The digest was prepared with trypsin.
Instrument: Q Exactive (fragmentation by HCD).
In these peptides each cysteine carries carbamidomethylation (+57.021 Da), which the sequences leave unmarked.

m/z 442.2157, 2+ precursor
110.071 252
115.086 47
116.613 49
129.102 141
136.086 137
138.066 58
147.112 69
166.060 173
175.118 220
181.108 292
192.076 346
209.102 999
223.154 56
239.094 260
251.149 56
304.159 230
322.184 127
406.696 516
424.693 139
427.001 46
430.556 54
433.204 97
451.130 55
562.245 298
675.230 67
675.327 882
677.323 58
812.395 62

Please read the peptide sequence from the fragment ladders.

Taking the precursor at m/z 442.2157 with its charge of 2+, we get a neutral mass of 882.417 Da.

y fragments, read from the C-terminus, starting with one water and one proton (19.018):
y1 175.118: +156.100 = R
y2 304.159: +129.041 = E
y3 433.204: +129.045 = E
y4 562.245: +129.041 = E
y5 675.327: +113.082 = L/I
y6 812.395: +137.068 = H
Going from the last y ion to the whole peptide (MH+): 71.03 = A

b fragments, read from the N-terminus, starting with one proton (1.007):
b2 209.102: +208.095 = a gap consistent with A + H
b3 322.184: +113.082 = L/I

The peptide AHLEEER is the match, with a theoretical mass of 882.420 Da. The masses do not tell L from I, so that choice is not read from the ladders.

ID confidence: high
Peak assignments: y1+ = 175.118, y2+ = 304.159, y3+ = 433.204, y4+ = 562.245, y5+ = 675.327, y6+ = 812.395, y6++ = 406.696, b2+ = 209.102, b3+ = 322.184, a2+ = 181.108, int. HL-CO = 223.154, int. HL = 251.149, imm(H) = 110.071